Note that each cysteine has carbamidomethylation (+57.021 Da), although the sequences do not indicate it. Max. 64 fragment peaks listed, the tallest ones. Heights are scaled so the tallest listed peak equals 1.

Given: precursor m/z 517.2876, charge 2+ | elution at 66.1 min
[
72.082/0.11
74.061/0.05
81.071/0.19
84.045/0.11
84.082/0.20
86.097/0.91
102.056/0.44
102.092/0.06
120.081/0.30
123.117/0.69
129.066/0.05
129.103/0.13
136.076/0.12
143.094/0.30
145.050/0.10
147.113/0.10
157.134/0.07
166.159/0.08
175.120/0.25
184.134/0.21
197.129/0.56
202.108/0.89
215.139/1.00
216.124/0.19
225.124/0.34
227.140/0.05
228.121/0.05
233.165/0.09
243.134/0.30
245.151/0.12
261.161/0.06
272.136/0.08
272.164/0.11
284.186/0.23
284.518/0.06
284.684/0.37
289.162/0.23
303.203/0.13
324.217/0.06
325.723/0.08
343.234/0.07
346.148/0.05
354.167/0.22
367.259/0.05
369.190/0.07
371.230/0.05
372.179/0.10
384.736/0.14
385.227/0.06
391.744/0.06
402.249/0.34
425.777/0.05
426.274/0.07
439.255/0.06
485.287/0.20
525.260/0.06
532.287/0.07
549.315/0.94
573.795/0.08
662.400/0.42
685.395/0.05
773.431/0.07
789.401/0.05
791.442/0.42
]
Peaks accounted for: 175.120 -> y1 +R, 289.162 -> y2 +N, 402.249 -> y3 +L, 549.315 -> y4 +F, 662.400 -> y5 +I, 791.442 -> y6 +E, 243.134 -> b2 +EL, 372.179 -> b3 +E, 272.136 -> y2-NH3, 532.287 -> y4-NH3, 773.431 -> y6-H2O, 225.124 -> b2-H2O, 354.167 -> b3-H2O, 102.056 -> a1, 215.139 -> a2, 233.165 -> int. IF-CO, 261.161 -> int. IF, 84.045 -> Imm-E-H2O, 86.097 -> Imm-L/I, 120.081 -> Imm-F
Top candidate: ELEIFLNR [secure, 99%]
Chemical formula: C47H76N12O14 | Error: +0.2 ppm | Protein match: Sorting nexin 1 (SNX1, D8LM83) | Organism: Ectocarpus siliculosus | Precursor neutral mass: 1032.561 Da | Residues the ladder does not order: E1-L2

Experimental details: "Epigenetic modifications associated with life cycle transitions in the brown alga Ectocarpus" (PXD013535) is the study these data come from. Sample species: Ectocarpus siliculosus. Conditions of this sample: strain: Ec32; material: histones from isolated nuclei; extract: acid-extracted histones, SDS-PAGE gel band, protease digest. The proteins were cleaved with trypsin. Which instrument and fragmentation? Q Exactive HF-X and HCD.